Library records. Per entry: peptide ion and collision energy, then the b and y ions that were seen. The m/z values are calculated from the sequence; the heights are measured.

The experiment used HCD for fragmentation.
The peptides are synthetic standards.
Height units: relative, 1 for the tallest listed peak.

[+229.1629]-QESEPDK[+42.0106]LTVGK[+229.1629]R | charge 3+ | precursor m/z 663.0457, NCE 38
175.119: 0.230 "y1"
295.203: 0.030 "y3^2"
344.737: 0.060 "y4^2"
358.229: 0.250 "b1"
395.261: 0.070 "y5^2"
451.803: 0.040 "y6^2"
487.271: 0.220 "b2"
532.377: 0.020 "y2"
536.856: 1.000 "y7^2"
543.269: 0.030 "b7^2"
574.303: 0.110 "b3"
589.398: 0.080 "y3"
594.369: 0.010 "y8^2"
642.896: 0.510 "y9^2"
650.335: 0.020 "b9^2"
688.467: 0.050 "y4"
703.346: 0.390 "b4"
707.417: 0.040 "y10^2"
750.933: 0.130 "y11^2"
789.514: 0.090 "y5"
815.454: 0.120 "y12^2"
902.598: 0.050 "y6"
907.009: 0.130 "b12^2"
1072.704: 0.030 "y7"
1085.531: 0.080 "b7"
1187.731: 0.010 "y8"
1198.615: 0.020 "b8"
1284.784: 0.090 "y9"
1500.858: 0.010 "y11"

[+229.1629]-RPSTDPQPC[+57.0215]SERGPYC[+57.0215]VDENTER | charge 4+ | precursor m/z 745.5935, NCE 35
175.119: 0.090 "y1"
304.162: 0.010 "y2"
336.206: 0.010 "b4^2"
386.271: 0.020 "b1"
393.719: 1.000 "b5^2"
405.209: 0.010 "y3"
442.245: 0.030 "b6^2"
506.275: 0.090 "b7^2"
519.252: 0.040 "y4"
648.295: 0.110 "y5"
656.944: 0.010 "y16^3"
706.661: 0.010 "b16^3"
748.333: 0.030 "y12^2"
763.322: 0.040 "y6"
778.026: 0.010 "b18^3"
786.431: 0.090 "b5"
856.371: 0.030 "y14^2"
862.390: 0.020 "y7"
936.386: 0.030 "y15^2"
984.912: 0.220 "y16^2"
1011.542: 0.020 "b7"
1022.421: 0.030 "y8"
1097.468: 0.290 "y18^2"
1282.537: 0.020 "y10"
1339.558: 0.040 "y11"

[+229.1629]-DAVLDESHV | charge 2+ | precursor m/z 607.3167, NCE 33
255.145: 0.660 "y2"
342.177: 0.220 "y3"
345.197: 0.100 "b1"
416.234: 0.110 "b2"
471.220: 0.110 "y4"
515.303: 0.360 "b3"
548.777: 0.370 "b8^2"
586.247: 0.040 "y5"
628.387: 0.260 "b4"
699.331: 0.030 "y6"
743.414: 0.710 "b5"
872.456: 0.630 "b6"
959.488: 1.000 "b7"

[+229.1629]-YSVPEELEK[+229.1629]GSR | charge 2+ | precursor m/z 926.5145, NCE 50
175.119: 0.250 "y1"
262.151: 0.040 "y2"
319.172: 0.070 "y3"
393.234: 1.000 "b1"
480.266: 0.870 "b2"
579.334: 0.120 "b3"
676.430: 0.130 "y4"
918.557: 0.050 "y6"
934.472: 0.020 "b6"
1047.600: 0.030 "y7"
1273.695: 0.050 "y9"

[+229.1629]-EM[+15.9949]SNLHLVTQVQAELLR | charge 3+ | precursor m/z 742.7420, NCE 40
175.119: 0.458 "y1"
288.203: 0.062 "y2"
359.213: 0.125 "b1"
401.287: 0.188 "y3"
479.237: 0.417 "b6^2"
506.248: 0.125 "b2"
530.330: 0.062 "y4"
535.779: 0.083 "b7^2"
585.313: 0.021 "b8^2"
593.280: 0.062 "b3"
601.367: 0.125 "y5"
707.323: 0.812 "b4"
729.425: 0.354 "y6"
820.407: 1.000 "b5"
828.494: 0.271 "y7"
956.552: 0.271 "y8"
1057.600: 0.729 "y9"
1156.668: 0.708 "y10"
1269.753: 0.396 "y11"
1406.811: 0.083 "y12"

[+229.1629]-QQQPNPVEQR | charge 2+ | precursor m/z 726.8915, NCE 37
175.119: 0.380 "y1"
303.178: 0.850 "y2"
358.229: 0.590 "b1"
432.220: 0.080 "y3"
486.287: 0.480 "b2"
531.289: 0.030 "y4"
614.346: 1.000 "b3"
628.341: 0.290 "y5"
711.399: 0.050 "b4"
742.384: 0.060 "y6"
825.442: 0.810 "b5"
839.437: 0.890 "y7"
967.496: 0.240 "y8"
1021.563: 0.220 "b7"
1095.554: 0.390 "y9"
1150.605: 0.260 "b8"

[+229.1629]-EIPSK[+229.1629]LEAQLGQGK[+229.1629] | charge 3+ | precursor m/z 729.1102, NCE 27
618.377: 1.000 "y4"
727.935: 1.000 "b9^2"
784.477: 1.000 "b10^2"
857.517: 1.000 "y12^2"

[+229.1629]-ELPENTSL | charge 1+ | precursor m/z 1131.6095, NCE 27
359.213: 0.310 "b1"
434.225: 0.020 "y4"
472.297: 1.000 "b2"
569.350: 0.050 "b3"
660.320: 0.370 "y6"
698.392: 0.210 "b4"
773.404: 0.210 "y7"
812.435: 0.240 "b5"
913.483: 0.240 "b6"
1000.515: 0.230 "b7"

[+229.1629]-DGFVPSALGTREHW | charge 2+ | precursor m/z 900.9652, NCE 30
205.097: 0.020 "y1"
342.156: 0.110 "y2"
345.197: 0.560 "b1"
402.219: 0.090 "b2"
471.199: 0.020 "y3"
549.287: 0.750 "b3"
577.291: 0.050 "y10^2"
627.300: 0.030 "y4"
648.355: 0.950 "b4"
665.869: 0.150 "b11^2"
730.391: 0.240 "b12^2"
798.920: 0.780 "b13^2"
832.440: 0.040 "b6"
898.453: 0.060 "y7"
903.477: 0.070 "b7"
969.490: 0.040 "y8"
1016.561: 0.070 "b8"
1056.522: 0.050 "y9"
1153.575: 1.000 "y10"
1252.643: 0.170 "y11"
1399.712: 0.050 "y12"
1456.733: 0.250 "y13"

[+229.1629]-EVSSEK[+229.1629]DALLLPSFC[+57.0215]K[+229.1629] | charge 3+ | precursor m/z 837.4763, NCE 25
359.213: 0.030 "b1"
376.276: 0.060 "y1"
434.233: 0.100 "y5^2"
458.281: 0.010 "b2"
490.775: 0.020 "y6^2"
536.306: 0.030 "y2"
559.827: 0.010 "b6^2"
617.340: 0.190 "b7^2"
652.859: 0.060 "b8^2"
683.375: 0.020 "y3"
709.401: 0.170 "b9^2"
765.943: 0.370 "b10^2"
770.407: 0.020 "y4"
822.485: 1.000 "b11^2"
867.460: 0.680 "y5"
871.011: 0.010 "b12^2"
875.521: 0.070 "y11^2"
914.527: 0.020 "b13^2"
980.544: 0.100 "y6"
983.558: 0.010 "y13^2"
988.061: 0.020 "b14^2"
1027.074: 0.030 "y14^2"
1068.077: 0.010 "b15^2"
1076.608: 0.020 "y15^2"
1093.628: 0.050 "y7"
1206.712: 0.020 "y8"
1277.749: 0.070 "y9"
1530.878: 0.020 "b10"

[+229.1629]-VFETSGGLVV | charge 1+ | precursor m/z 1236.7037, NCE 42
329.239: 1.000 "b1"
476.307: 0.460 "b2"
605.350: 0.470 "b3"
706.397: 0.150 "b4"
793.429: 0.110 "b5"
850.451: 0.130 "b6"
907.472: 0.210 "b7"

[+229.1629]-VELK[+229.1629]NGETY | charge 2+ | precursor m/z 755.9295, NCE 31
182.081: 0.030 "y1"
283.129: 0.040 "y2"
329.239: 0.280 "b1"
458.281: 0.390 "b2"
464.815: 0.160 "b4^2"
521.837: 0.230 "b5^2"
550.347: 0.190 "b6^2"
571.365: 0.180 "b3"
614.869: 1.000 "b7^2"
665.393: 0.540 "b8^2"
928.623: 0.030 "b4"
940.494: 0.230 "y6"
1053.578: 0.270 "y7"
1182.620: 0.400 "y8"
1228.730: 0.030 "b7"

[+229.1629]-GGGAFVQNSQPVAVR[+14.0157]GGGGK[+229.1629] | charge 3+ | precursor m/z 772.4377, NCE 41
287.192: 0.150 "b1"
344.213: 0.090 "b2"
376.276: 0.080 "y1"
387.743: 0.030 "y6^2"
401.235: 0.200 "b3"
433.297: 0.050 "y2"
437.277: 0.020 "y7^2"
472.272: 0.600 "b4"
472.796: 0.040 "y8^2"
490.319: 0.080 "y3"
547.340: 0.140 "y4"
570.856: 0.140 "y10^2"
604.362: 0.600 "y5"
619.340: 1.000 "b5"
634.885: 0.040 "y11^2"
678.401: 0.050 "y12^2"
718.409: 0.600 "b6"
735.423: 0.100 "y13^2"
774.478: 0.020 "y6"
799.452: 0.080 "y14^2"
846.467: 0.270 "b7"
848.986: 0.050 "y15^2"
873.547: 0.010 "y7"
922.521: 0.040 "y16^2"
944.584: 0.030 "y8"
958.039: 0.020 "y17^2"
960.510: 0.120 "b8"
1047.542: 0.100 "b9"
1140.705: 0.170 "y10"
1175.601: 0.140 "b10"
1268.764: 0.010 "y11"
1355.796: 0.040 "y12"
1371.722: 0.010 "b12"
1442.759: 0.030 "b13"
1469.839: 0.050 "y13"
1541.827: 0.020 "b14"
1597.897: 0.050 "y14"
1696.966: 0.020 "y15"